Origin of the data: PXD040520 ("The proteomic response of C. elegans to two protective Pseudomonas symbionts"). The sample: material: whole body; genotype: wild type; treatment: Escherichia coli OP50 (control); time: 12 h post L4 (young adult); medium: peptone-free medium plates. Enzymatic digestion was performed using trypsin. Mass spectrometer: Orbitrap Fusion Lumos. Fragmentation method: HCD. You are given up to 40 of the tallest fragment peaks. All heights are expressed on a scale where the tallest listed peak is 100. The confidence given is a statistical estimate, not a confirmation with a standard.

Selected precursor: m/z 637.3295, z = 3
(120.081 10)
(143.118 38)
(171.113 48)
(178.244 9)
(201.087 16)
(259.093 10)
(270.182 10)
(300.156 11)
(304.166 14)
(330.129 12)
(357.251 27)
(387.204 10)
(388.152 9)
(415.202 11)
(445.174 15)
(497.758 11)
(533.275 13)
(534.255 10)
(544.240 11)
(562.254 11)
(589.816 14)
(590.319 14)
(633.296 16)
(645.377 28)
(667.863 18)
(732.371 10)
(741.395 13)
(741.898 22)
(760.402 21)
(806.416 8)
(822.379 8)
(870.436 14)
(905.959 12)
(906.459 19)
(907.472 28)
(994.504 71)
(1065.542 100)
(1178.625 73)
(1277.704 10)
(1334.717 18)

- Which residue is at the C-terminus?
  Lysine (K).

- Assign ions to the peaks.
  y3 at 357.251 | y5 at 645.377 | y6 at 760.402 | y7 at 907.472 | y8 at 994.504 | y8 2+ at 497.758 | y9 at 1065.542 | y9 2+ at 533.275 | y10 at 1178.625 | y10 2+ at 589.816 | y11 at 1277.704 | y12 at 1334.717 | y12 2+ at 667.863 | y13 2+ at 741.395 | y15 2+ at 870.436 | y16 2+ at 905.959 | b2 at 171.113 | b3 at 300.156 | a2 at 143.118 | AE internal at 201.087 | EE internal at 259.093 | GVI internal at 270.182 | FGV internal at 304.166 | AEE internal at 330.129 | F immonium at 120.081 | y10 2+ iso1 at 590.319 | y13 2+ iso1 at 741.898 | y16 2+ iso1 at 906.459

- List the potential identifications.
  VAEEFGVIASFDC[+57.0215]KPIK
Estimated confidence: near certain, 99%

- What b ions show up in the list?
  b2 and b3.

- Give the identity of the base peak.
  The ion y9 gives the peak at m/z 1065.542; it corresponds to the last 9 residues (ASFDCKPIK), charge 1+.

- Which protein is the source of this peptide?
  Glutamine synthetase (gln-3, Q9U307), residues 233 to 249.

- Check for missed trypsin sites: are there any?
  Missed cleavages: none.